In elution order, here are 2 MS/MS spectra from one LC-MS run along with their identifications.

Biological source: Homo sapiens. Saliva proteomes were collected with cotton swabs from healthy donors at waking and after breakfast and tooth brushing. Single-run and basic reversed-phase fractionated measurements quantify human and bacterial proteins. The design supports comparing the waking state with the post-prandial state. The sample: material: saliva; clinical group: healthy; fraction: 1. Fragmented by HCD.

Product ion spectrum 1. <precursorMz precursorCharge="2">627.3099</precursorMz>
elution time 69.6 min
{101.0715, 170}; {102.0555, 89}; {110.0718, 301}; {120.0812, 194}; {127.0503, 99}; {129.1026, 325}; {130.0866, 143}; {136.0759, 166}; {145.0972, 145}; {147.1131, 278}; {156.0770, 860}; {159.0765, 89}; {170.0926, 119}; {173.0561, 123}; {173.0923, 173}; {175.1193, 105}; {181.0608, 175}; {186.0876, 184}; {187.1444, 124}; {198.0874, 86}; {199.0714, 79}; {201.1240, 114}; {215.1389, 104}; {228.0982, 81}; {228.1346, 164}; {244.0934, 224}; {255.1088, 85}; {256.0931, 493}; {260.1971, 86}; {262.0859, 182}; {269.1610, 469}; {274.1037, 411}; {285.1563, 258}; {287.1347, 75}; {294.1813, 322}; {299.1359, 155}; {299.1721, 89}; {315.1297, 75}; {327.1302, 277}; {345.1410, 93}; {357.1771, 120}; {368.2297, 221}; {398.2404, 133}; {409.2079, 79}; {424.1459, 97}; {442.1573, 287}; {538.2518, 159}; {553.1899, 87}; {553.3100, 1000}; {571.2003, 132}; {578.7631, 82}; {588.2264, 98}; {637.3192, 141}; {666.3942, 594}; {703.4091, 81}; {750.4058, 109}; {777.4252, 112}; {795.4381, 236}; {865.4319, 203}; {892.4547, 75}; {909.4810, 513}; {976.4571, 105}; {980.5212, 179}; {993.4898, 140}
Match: GDTANEIGQVLH
Reliability: 99%
Elemental formula: C52H84N16O20; Residues whose order the peaks leave open: G1-D2, G8-Q9
What each peak is:
- 101.0715: imm(Q)
- 102.0555: imm(E)
- 110.0718: imm(H)
- 145.0972: int TA-CO
- 156.0770: y1
- 173.0561: b2
- 173.0923: int TA
- 186.0876: int AN
- 228.1346: int QV
- 244.0934: int NE
- 256.0931: b3-H2O
- 269.1610: y2
- 274.1037: b3
- 285.1563: int GQV
- 287.1347: int TAN
- 299.1721: int IGQ
- 315.1297: int ANE
- 327.1302: b4-H2O
- 345.1410: b4
- 357.1771: int NEI
- 368.2297: y3
- 398.2404: int IGQV
- 442.1573: b5-NH3
- 553.3100: y5
- 571.2003: b6-NH3
- 588.2264: b6
- 666.3942: y6
- 777.4252: y7-H2O
- 795.4381: y7
- 892.4547: y8-NH3
- 909.4810: y8
- 980.5212: y9

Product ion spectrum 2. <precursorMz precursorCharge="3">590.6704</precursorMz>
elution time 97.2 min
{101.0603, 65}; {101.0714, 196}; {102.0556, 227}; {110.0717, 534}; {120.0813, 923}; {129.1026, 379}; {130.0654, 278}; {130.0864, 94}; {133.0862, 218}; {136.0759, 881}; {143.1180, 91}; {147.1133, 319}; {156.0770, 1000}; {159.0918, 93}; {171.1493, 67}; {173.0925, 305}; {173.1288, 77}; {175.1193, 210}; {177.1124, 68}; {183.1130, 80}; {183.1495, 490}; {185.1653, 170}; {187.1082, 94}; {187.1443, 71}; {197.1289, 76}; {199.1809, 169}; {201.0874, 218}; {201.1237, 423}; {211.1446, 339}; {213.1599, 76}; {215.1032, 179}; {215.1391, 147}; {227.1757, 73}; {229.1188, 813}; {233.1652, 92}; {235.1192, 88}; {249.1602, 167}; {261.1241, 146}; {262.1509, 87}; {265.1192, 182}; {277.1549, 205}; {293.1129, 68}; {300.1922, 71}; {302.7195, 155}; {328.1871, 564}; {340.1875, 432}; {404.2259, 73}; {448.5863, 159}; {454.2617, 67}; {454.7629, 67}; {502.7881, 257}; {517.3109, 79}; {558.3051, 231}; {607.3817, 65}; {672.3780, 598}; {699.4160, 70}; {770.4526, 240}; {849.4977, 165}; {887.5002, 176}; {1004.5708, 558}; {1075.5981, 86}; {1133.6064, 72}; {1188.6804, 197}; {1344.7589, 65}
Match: IDVVPIEPHALFLGIH
Reliability: 99%
Elemental formula: C85H132N20O21; Residues whose order the peaks leave open: I1-D2, P5-I6, L11-I15
What each peak is:
- 102.0556: imm(E)
- 110.0717: imm(H)
- 120.0813: imm(F)
- 156.0770: y1
- 183.1495: int PI-CO
- 187.1082: int DV-CO
- 197.1289: int VP
- 201.1237: a2
- 211.1446: int PI
- 215.1032: int DV
- 229.1188: b2
- 235.1192: int PH
- 300.1922: a3
- 328.1871: b3
- 340.1875: int PIE
- 454.2617: y8++
- 454.7629: y8++ M+1
- 502.7881: y9++
- 558.3051: y10-H2O++
- 672.3780: y12++
- 699.4160: y6
- 770.4526: y7
- 1004.5708: y9
- 1133.6064: y10